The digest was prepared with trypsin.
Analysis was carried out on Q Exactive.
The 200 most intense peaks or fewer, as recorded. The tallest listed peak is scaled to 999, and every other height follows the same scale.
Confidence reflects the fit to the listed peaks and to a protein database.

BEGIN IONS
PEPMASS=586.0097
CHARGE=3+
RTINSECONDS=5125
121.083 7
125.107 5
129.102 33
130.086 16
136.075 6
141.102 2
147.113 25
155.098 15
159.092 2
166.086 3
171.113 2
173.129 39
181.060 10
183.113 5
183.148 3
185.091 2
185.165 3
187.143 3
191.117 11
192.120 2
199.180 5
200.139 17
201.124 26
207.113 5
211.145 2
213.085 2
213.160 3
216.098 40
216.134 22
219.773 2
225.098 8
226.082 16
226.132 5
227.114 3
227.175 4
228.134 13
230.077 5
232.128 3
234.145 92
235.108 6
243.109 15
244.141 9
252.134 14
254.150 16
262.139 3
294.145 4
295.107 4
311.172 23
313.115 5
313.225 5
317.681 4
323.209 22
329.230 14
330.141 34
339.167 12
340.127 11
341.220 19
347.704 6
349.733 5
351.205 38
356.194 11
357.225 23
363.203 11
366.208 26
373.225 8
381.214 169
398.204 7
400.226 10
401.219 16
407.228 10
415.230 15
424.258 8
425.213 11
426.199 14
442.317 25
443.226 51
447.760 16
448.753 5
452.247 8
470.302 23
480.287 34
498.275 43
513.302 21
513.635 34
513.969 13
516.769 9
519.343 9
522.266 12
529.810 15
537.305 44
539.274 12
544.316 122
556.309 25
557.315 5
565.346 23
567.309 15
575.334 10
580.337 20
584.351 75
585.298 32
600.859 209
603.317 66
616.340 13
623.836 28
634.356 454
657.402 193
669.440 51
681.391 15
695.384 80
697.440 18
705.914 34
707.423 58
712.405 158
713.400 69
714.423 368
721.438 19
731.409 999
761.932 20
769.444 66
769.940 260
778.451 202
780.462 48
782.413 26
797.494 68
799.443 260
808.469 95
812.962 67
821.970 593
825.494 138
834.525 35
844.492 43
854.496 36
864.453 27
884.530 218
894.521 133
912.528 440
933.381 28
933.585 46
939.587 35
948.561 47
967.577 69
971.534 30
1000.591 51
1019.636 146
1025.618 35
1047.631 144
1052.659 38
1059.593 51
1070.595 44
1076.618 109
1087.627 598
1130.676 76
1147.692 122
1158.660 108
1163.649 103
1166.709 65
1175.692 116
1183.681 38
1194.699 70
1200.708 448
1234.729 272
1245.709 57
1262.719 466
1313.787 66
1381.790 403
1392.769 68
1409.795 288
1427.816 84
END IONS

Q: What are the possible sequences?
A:
#1 LSQNLISRIPPGVFSK 99%

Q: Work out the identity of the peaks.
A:
731.409 → y7
1087.627 → y10
821.970 → y15^2
634.356 → y6
1200.708 → y11
912.528 → b8
714.423 → y13^2
769.940 → y14-NH3^2
884.530 → a8
600.859 → y11^2
778.451 → y14^2
657.402 → y12^2
381.214 → y3
894.521 → b8-H2O
544.316 → y10^2
234.145 → y2
713.400 → y7-H2O
812.962 → y15-H2O^2
769.444 → y14-H2O^2
1313.787 → y12
1000.591 → y9
443.226 → b4
537.305 → y5
1070.595 → y10-NH3
498.275 → int. PPGVF
844.492 → y8
216.098 → int. SQ
173.129 → a2
351.205 → int. PPGV
1183.681 → y11-NH3
1025.618 → b9
330.141 → int. SQN
480.287 → y4
705.914 → y13-NH3^2
129.102 → y1-H2O
366.208 → y7^2
201.124 → b2
556.309 → b5
147.113 → y1
311.172 → b3-H2O
357.225 → int. ISR
216.134 → y2-H2O
580.337 → prec-NH3^3
341.220 → int. NLI
200.139 → int. NL-CO
401.219 → int. PGVF
130.086 → y1-NH3
447.760 → b8-H2O^2
254.150 → int. PGV
415.230 → a4
243.109 → int. QN
252.134 → int. PPG
426.199 → b4-NH3
616.340 → y6-H2O
228.134 → int. NL
363.203 → y3-H2O
356.194 → int. QNL
425.213 → b4-H2O
244.141 → int. SR
235.108 → int. FS
557.315 → b5 iso1
199.180 → int. LI-CO
207.113 → int. FS-CO
183.113 → b2-H2O
227.175 → int. LI
317.681 → y6^2
232.128 → y4-NH3^2
183.148 → int. IP-CO
211.145 → int. IP

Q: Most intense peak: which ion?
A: Ion: y7. m/z: 731.409. Corresponds to the last 7 residues (PPGVFSK), charge 1+.

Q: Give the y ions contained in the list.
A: y1, y2, y3, y4, y5, y6, y7, y8, y9, y10, y11, y12, y13, y14 and y15.

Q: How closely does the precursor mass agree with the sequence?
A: Theory gives m/z 586.0087; the error is then +1.7 ppm.

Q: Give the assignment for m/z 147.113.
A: Assignment for m/z 147.113: y1, i.e. the last residue (K), charge 1+.